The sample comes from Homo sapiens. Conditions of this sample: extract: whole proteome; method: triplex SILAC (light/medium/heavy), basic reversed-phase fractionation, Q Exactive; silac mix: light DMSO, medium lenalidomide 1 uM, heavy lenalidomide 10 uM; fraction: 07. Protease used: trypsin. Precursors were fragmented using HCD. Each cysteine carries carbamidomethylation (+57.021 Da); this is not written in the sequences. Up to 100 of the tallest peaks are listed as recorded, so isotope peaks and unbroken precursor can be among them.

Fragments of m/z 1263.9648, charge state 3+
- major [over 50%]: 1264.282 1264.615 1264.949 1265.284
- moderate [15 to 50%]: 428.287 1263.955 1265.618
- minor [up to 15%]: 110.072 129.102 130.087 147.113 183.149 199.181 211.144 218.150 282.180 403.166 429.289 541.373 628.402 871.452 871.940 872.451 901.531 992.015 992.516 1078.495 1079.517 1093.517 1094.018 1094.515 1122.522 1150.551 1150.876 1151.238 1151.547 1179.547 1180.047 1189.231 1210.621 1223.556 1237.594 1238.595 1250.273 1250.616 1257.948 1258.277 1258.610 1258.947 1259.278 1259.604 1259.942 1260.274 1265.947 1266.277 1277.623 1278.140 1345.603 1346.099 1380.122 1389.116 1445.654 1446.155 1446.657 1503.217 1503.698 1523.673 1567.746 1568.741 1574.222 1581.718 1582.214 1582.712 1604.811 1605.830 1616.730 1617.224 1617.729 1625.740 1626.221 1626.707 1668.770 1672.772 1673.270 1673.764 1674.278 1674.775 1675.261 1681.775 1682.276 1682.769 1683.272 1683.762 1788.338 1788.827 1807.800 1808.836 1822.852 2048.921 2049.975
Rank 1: LLDNMAEFFRPTEQDLQHGNSMNSLSSVSLPLAK, 0.90
Modified residues: none; Molecular formula: C164H261N45O54S2; Theoretical neutral mass: 3788.8502 Da; Error: +5.9 ppm; Intensity explained: 68%; Bonds covered: 10 of 33; Species: Homo sapiens; Residues the ladder does not order: L1-R10, P11-D15, L16-Q17, G19-L25, S26-V28, P31-L32
Peak assignments: 110.072 -> imm(H), 129.102 -> y1-H2O, 130.087 -> y1-NH3, 147.113 -> y1, 183.149 -> internal-LP-CO, 199.181 -> a2, 211.144 -> internal-LP, 218.150 -> y2, 282.180 -> internal-PLA, 428.287 -> y4, 429.289 -> y4 13C, 541.373 -> y5, 628.402 -> y6, 871.452 -> y17^2, 901.531 -> y9, 992.015 -> y19^2, 992.516 -> y19^2 13C, 1093.517 -> b18^2, 1094.018 -> b18^2 13C, 1094.515 -> b18^2 13C2, 1237.594 -> b10, 1238.595 -> b10 13C, 1257.948 -> prec-H2O^3, 1258.277 -> prec-NH3^3, 1258.610 -> prec-NH3^3 13C, 1258.947 -> prec-NH3^3 13C2, 1259.278 -> prec-NH3^3 13C3, 1263.955 -> prec^3, 1264.282 -> prec^3 13C, 1264.615 -> prec^3 13C2, 1264.949 -> prec^3 13C3, 1380.122 -> b24-NH3^2, 1523.673 -> b27-NH3^2, 1581.718 -> b28^2, 1582.214 -> b28^2 13C, 1582.712 -> b28^2 13C2, 1604.811 -> y16, 1616.730 -> b29-NH3^2, 1617.224 -> b29-NH3^2 13C, 1617.729 -> b29-NH3^2 13C2, 1672.772 -> b30-H2O^2, 1673.270 -> b30-H2O^2 13C, 1673.764 -> b30-H2O^2 13C2, 1674.278 -> b30-H2O^2 13C3, 1681.775 -> b30^2, 1682.276 -> b30^2 13C, 1682.769 -> b30^2 13C2, 1683.272 -> b30^2 13C3, 1807.800 -> b15